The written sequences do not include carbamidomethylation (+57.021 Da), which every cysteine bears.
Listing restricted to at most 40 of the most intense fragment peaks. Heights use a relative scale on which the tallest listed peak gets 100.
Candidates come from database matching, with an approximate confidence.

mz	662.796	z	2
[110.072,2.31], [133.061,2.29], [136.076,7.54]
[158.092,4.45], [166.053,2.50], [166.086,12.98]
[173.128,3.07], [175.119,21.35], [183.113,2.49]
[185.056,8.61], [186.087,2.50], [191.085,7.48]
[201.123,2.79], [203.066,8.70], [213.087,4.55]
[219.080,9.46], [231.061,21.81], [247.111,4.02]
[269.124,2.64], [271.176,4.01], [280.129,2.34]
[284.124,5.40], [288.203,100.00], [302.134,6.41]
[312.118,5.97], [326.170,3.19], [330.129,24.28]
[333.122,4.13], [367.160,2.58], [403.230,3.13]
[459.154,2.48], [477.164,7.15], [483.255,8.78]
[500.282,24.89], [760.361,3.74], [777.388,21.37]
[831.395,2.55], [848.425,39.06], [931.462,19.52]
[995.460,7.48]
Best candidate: DDVM(ox)ANYPDLR (prob. 99%)
PTMs: oxidation on M4; Calculated mass: 1323.5765 Da; Matched intensity: 88%; Bond coverage: 8 of 10; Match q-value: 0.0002; Measured neutral mass: 1323.577 Da
Fragment annotation:
- y(1) +R, 175.119
- y(2) +L, 288.203
- y(3) +D, 403.230
- y(4) +P, 500.282
- y(6) +NY, 777.388
- y(7) +A, 848.425
- y(8) +M(ox), 995.460
- b(2) +DD, 231.061
- b(3) +V, 330.129
- b(4) +M(ox), 477.164
- y(1)-NH3, 158.092
- y(2)-NH3, 271.176
- y(4)-NH3, 483.255
- y(6)-NH3, 760.361
- y(7)-NH3, 831.395
- y(8)-CH4SO, 931.462
- b(3)-H2O, 312.118
- b(4)-H2O, 459.154
- a(2), 203.066
- a(3), 302.134
- internal AN, 186.087
- internal M(ox)A-CO, 191.085
- internal PD, 213.087
- internal M(ox)A, 219.080
- internal VM(ox), 247.111
- internal PDL, 326.170
- internal M(ox)AN, 333.122
- immonium Y, 136.076

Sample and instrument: The origin of the sample is Synechococcus elongatus PCC 7942 = FACHB-805. The study examines how thylakoid membranes and photosynthetic complexes are formed in the cyanobacterium Synechococcus elongatus PCC 7942. Thylakoid biogenesis was modulated by light: cultures were grown 14 days under growth light or high light, then the high-light culture was moved to low light for 5 days. Thylakoid membrane proteomes were compared across these stages by label-free quantification. Proteolysis was carried out with trypsin. The experiment used Q Exactive as its mass spectrometer.